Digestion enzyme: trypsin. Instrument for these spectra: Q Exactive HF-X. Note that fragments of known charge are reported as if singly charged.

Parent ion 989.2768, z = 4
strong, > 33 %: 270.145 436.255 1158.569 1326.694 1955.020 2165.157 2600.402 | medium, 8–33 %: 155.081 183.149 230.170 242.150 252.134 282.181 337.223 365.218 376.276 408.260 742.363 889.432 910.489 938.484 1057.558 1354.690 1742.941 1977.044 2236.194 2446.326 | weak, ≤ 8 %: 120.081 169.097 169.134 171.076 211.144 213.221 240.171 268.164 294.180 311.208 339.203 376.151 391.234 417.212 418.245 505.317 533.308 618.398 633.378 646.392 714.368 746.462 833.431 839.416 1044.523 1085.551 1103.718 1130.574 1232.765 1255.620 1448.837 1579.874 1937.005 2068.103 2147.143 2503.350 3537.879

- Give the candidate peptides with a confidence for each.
  1. [+42.0106]-AGVFPYRGPGNPVPGPLAPLPDYMSEEK[+229.1629]LQEK[+229.1629] (prob. 0.99)

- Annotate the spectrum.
  376.276,y(1)
505.317,y(2)
633.378,y(3)
746.462,y(4)
1103.718,y(5)
1232.765,y(6)
1448.837,y(8)
1579.874,y(9)
1742.941,y(10)
1955.020,y(12)
2068.103,y(13)
2165.157,y(14)
2236.194,y(15)
2446.326,y(17)
2503.350,y(18)
2600.402,y(19)
3537.879,y(28)
171.076,b(2)
270.145,b(3)
417.212,b(4)
833.431,b(7)
1044.523,b(10)
1158.569,b(11)
1255.620,b(12)
1354.690,b(13)
365.218,y(4)-NH3++
1937.005,y(12)-H2O
2147.143,y(14)-H2O
252.134,b(3)-H2O
242.150,a(3)
1130.574,a(11)
1326.694,a(13)
155.081,internal GP
169.097,internal AP
183.149,internal PL-CO
211.144,internal PL
268.164,internal GPL
282.181,internal PLA
294.180,internal PVP
339.203,internal GPLA
376.151,internal PDY
436.255,internal PGPLA
533.308,internal PGPLAP
120.081,F immonium
230.170,intact tag

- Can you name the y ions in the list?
  y1, y2, y3, y4, y5, y6, y8, y9, y10, y12, y13, y14, y15, y17, y18, y19 and y28.

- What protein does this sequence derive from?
  Pre-mRNA-processing-splicing factor 8 (PRPF8, Q6P2Q9), residues 2 to 33.